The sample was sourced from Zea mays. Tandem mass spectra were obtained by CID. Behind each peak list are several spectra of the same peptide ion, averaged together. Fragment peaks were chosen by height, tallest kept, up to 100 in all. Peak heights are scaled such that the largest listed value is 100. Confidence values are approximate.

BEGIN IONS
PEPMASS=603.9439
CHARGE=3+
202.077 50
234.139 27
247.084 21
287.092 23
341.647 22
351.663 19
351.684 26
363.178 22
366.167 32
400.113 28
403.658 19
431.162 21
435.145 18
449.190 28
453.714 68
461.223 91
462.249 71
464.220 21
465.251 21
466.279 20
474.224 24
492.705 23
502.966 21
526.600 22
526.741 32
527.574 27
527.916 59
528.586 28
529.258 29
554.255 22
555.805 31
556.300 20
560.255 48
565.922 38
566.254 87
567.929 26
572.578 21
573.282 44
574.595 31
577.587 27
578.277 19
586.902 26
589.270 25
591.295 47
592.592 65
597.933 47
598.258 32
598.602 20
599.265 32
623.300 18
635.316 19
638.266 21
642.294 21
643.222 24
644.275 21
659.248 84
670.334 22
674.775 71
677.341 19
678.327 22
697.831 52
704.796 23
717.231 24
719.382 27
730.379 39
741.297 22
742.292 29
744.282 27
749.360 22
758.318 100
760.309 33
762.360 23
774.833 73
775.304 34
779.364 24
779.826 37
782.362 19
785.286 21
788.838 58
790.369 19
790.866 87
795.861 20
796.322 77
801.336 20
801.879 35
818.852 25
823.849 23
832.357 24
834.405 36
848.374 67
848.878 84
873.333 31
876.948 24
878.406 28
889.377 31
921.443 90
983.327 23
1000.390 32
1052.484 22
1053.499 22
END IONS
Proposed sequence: NDGEKDVMSDKEVESK, 0.99
Modifications: none; Formula: C72H120N20O32S; Matched intensity: 46%; Bond coverage: 14 of 15
Labelled peaks: 202.077 -> a2, 234.139 -> y2, 287.092 -> b3, 351.684 -> y6-17^2+, 363.178 -> y3, 461.223 -> y8^2+, 462.249 -> y4, 474.224 -> internal KDVM, 526.741 -> y9^2+, 527.574 -> y14^3+, 565.922 -> y15^3+, 573.282 -> y5-18, 591.295 -> y5, 597.933 -> p-18^3+, 598.258 -> p-17^3+, 598.602 -> p-17^3+ 13C, 659.248 -> b6, 674.775 -> b12^2+, 697.831 -> y12^2+, 719.382 -> y6, 741.297 -> b7-17, 758.318 -> b7, 762.360 -> y13^2+, 779.826 -> b14-18^2+, 782.362 -> y14-17^2+, 788.838 -> b14^2+, 790.866 -> y14^2+, 823.849 -> b15-17^2+, 832.357 -> b15^2+, 834.405 -> y7, 848.374 -> y15^2+, 848.878 -> y15^2+ 13C, 889.377 -> b8, 921.443 -> y8, 1052.484 -> y9, 1053.499 -> y9 13C